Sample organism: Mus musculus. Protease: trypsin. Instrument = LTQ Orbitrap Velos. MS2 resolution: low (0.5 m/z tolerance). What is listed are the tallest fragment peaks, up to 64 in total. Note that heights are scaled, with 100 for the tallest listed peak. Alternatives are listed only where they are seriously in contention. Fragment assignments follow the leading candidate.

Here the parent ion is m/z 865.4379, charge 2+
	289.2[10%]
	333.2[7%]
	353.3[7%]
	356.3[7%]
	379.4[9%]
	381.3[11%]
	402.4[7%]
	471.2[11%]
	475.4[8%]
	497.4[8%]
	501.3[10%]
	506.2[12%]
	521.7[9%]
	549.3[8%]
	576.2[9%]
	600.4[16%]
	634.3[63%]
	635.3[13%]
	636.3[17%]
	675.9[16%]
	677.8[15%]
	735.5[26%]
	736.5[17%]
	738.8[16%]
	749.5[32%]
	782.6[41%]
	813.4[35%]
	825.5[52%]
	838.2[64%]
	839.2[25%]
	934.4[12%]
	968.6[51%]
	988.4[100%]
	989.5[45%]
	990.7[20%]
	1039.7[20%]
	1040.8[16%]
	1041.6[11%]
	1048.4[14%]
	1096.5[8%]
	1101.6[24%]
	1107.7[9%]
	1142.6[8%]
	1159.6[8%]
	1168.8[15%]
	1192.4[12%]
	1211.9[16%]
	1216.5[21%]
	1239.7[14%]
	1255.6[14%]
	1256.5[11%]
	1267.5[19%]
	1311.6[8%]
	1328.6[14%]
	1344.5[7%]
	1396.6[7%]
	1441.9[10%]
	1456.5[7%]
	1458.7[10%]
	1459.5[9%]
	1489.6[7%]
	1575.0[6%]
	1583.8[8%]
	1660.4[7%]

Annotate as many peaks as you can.
| m/z | ion |
|---|---|
| 402.4 | y3 |
| 501.3 | y4 |
| 782.6 | y7 |
| 968.6 | y9 |
| 1039.7 | y10 |
| 1168.8 | y11 |
| 1255.6 | y12 |
| 1441.9 | y13 |
| 289.2 | b2 |
| 475.4 | b3 |
| 1328.6 | b12 |
| 1311.6 | b12-NH3 |
| 1040.8 | y10 isotope |
| 1256.5 | y12 isotope |

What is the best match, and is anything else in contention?
C[Carbamidomethyl]QWSEADAPLAVVKR, almost certain

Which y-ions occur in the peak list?
y3, y4, y7, y9, y10, y11, y12 and y13.

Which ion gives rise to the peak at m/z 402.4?
The signal at m/z 402.4 is annotated y3: the last 3 residues (VKR), charge 1+.

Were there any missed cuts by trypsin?
Yes; the enzyme missed 1, after K14.

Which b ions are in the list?
b2, b3 and b12.